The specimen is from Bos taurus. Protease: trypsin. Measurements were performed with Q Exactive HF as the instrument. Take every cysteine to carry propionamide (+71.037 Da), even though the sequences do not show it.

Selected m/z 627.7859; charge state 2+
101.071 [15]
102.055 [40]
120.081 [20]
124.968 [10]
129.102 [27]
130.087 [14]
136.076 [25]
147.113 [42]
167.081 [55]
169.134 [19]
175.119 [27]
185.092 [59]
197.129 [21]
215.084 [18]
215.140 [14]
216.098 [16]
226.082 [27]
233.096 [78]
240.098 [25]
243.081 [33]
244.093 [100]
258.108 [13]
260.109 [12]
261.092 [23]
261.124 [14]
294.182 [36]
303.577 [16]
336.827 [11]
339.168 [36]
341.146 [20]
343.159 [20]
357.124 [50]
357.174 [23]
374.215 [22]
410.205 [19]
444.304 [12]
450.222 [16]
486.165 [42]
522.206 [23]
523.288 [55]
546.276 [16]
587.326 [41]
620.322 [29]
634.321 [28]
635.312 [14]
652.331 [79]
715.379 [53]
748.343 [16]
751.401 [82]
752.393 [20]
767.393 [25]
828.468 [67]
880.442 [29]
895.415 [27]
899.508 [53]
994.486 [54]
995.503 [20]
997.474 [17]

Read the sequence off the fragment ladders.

From precursor m/z 627.7859 and charge 2+, the neutral mass comes to 1253.557 Da.

With water plus a proton (19.018) as the starting point, the y ladder from the C-terminus reads:
y1 147.113: +128.095 = K
y2 294.182: +147.069 = F
y4 523.288: +229.106 = a gap (could be Q + T, in either order)
y5 652.331: +129.043 = E
y6 751.401: +99.070 = V
y7 880.442: +129.041 = E
y8 994.486: +114.044 = N
Difference between MH+ and the last y ion: 260.08 = a gap (could be E + M, in either order)

What the steps support is [260.08]NEVE[229.106]FK; they leave the rest open.

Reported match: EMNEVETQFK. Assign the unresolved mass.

- EM: calculated 260.083, observed 260.08
- TQ: calculated 229.106, observed 229.106
Peptide mass: 1253.560 Da (calculated).

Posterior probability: 0.99
Marked peaks: y1 at 147.113; y2 at 294.182; y4 at 523.288; y5 at 652.331; y6 at 751.401; y7 at 880.442; y8 at 994.486; b2 at 261.092; y1-18 at 129.102; y1-17 at 130.087; y5-18 at 634.321; b2-18 at 243.081; b3-18 at 357.124; b4-18 at 486.165; a1 at 102.055; a2 at 233.096; Q immonium at 101.071; F immonium at 120.081
Looks chimeric with: ENLALQNVQAR (2+), giving y1 at 175.119; b2 at 244.093; y3 at 374.215; y5 at 587.326; y7 at 828.468; y8 at 899.508